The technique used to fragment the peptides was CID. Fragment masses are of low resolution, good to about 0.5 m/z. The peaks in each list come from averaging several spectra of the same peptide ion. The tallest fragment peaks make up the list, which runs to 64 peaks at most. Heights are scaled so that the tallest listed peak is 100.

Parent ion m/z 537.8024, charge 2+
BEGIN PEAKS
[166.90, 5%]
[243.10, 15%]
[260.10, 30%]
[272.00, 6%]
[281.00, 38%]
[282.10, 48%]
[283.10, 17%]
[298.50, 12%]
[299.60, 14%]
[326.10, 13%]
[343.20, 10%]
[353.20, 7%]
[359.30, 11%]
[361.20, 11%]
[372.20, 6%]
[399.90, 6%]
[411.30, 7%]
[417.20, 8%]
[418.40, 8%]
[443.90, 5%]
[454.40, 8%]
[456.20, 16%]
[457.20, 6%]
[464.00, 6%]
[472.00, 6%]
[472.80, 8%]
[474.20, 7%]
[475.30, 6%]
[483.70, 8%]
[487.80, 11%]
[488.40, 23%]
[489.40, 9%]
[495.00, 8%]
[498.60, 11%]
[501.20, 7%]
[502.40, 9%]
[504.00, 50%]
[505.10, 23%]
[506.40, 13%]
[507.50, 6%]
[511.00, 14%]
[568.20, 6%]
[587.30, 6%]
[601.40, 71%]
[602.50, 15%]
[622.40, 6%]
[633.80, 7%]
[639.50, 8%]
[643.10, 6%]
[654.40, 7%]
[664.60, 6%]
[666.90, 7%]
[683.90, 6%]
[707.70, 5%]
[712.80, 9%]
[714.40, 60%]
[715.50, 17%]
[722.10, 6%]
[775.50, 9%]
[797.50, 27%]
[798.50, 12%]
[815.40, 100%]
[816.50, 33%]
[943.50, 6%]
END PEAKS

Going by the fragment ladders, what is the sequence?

At charge 2+, a precursor m/z of 537.8024 gives a neutral mass of 1073.590 Da.

y series (read from the C-terminus; start 19.018, water plus a proton):
y? 359.30: +340.28 = a gap that this step does not resolve
y? 488.40: +129.10 = E
y? 601.40: +113.00 = L/I
y? 714.40: +113.00 = L/I
y? 815.40: +101.00 = T
y? 943.50: +128.10 = K/Q
Subtract the last y ion from the whole peptide (MH+): 131.10 = M

b fragments, read from the N-terminus, starting with one proton (1.007):
b2 260.10: +259.09 = a gap that fits C + R, or K/Q + M (order open)
b3 361.20: +101.10 = T
b4 474.20: +113.00 = L/I
b5 587.30: +113.10 = L/I

That gives M(K/Q)TLLE[340.28]; these steps do not settle the rest. Any L could be I.

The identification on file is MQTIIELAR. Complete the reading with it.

340.28 Da is LAR, whose residues add up to 340.222.
Whole peptide: calculated 1073.590 Da, measured 1073.590.

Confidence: firm, 99%
Labelled peaks: y7 (815.40), y5 (601.40), y6 (714.40), y7 isotope (816.50), b2 (260.10), y7-H2O (797.50), y4 (488.40), y6 isotope (715.50), b4-H2O (456.20), y5 isotope (602.50), b2-NH3 (243.10), y7-H2O isotope (798.50), b3 (361.20), y3 (359.30), b3-H2O (343.20), y4 isotope (489.40), b4 (474.20), b5 (587.30), y8 (943.50)